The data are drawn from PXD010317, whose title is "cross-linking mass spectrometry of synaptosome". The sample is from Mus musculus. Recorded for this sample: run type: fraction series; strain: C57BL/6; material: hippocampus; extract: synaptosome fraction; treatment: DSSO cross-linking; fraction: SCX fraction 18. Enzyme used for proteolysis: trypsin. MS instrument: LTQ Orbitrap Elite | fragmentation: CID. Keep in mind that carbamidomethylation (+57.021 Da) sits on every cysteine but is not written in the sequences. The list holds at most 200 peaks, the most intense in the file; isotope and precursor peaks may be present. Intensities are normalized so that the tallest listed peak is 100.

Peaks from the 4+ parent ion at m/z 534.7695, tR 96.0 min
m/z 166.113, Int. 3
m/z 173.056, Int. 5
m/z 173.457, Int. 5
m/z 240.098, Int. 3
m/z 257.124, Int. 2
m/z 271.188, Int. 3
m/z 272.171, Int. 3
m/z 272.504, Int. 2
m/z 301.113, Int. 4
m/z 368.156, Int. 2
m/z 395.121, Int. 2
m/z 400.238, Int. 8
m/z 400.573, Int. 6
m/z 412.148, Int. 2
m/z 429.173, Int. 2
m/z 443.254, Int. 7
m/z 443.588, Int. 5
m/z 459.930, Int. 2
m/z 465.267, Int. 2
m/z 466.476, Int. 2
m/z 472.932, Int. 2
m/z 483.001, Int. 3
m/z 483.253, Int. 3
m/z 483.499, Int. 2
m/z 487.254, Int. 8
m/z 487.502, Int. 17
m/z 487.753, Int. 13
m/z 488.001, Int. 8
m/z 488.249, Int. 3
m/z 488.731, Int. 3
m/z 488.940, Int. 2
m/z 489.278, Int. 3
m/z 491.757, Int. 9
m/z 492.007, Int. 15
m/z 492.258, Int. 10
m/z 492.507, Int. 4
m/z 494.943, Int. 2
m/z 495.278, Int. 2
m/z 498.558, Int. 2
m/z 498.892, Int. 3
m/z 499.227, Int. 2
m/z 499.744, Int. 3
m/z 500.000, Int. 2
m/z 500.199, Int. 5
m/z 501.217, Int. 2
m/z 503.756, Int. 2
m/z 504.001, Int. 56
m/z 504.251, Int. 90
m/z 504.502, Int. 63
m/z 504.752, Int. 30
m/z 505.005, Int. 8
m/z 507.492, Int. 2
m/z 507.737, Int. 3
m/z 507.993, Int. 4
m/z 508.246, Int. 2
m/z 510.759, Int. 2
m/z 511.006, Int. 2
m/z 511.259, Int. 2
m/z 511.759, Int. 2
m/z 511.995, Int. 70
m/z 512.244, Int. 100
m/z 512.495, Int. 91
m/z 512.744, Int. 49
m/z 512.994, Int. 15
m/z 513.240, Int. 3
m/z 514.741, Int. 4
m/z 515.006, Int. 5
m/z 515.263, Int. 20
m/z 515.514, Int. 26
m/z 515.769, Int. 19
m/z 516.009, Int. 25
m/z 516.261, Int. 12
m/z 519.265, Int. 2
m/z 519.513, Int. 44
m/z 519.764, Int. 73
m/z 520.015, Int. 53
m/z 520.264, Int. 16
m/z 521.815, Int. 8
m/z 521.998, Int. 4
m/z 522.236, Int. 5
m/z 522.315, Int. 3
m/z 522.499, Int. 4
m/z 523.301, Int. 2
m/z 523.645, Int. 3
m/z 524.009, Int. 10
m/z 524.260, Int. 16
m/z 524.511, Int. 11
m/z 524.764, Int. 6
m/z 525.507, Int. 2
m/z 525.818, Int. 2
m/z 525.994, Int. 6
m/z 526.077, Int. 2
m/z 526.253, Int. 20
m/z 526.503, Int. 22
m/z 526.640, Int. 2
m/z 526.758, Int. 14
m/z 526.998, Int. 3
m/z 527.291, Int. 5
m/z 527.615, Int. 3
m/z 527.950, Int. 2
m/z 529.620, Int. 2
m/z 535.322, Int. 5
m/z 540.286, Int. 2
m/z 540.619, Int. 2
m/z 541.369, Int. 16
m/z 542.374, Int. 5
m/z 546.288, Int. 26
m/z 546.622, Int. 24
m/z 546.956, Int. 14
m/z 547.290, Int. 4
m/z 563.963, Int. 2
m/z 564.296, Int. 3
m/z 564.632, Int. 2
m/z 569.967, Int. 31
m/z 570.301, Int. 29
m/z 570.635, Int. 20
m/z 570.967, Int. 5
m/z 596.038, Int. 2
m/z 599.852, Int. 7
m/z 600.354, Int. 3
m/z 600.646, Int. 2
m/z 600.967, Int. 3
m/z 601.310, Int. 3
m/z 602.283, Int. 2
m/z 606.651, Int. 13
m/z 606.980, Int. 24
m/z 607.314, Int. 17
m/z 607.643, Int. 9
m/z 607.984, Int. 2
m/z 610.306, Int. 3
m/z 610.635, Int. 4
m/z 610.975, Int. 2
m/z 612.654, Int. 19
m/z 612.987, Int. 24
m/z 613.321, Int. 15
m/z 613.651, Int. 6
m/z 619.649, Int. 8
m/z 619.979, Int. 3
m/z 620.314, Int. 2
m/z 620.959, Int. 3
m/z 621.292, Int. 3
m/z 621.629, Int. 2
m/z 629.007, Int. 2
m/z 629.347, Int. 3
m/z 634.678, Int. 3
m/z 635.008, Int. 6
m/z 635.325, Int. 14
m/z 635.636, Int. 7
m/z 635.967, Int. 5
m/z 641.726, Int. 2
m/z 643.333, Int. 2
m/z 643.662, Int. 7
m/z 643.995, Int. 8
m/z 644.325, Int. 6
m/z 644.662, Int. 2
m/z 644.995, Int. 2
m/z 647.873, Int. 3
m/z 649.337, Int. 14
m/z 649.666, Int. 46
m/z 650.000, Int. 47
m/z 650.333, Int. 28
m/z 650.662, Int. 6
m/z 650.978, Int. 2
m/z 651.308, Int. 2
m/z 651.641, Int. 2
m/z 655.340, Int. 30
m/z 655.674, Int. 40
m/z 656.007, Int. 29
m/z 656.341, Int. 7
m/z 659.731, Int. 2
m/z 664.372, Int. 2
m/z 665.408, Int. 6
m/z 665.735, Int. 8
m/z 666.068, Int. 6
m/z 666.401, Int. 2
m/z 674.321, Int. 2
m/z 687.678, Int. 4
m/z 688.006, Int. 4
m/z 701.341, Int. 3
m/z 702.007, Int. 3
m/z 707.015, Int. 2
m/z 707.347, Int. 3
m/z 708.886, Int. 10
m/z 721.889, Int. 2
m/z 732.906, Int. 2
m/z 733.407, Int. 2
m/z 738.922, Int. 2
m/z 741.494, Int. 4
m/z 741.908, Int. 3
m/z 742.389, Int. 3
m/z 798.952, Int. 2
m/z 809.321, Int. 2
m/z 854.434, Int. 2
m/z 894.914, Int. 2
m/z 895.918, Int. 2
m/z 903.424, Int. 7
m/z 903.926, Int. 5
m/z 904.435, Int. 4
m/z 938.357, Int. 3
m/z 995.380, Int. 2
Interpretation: unknown
Neutral mass: 2135.049 Da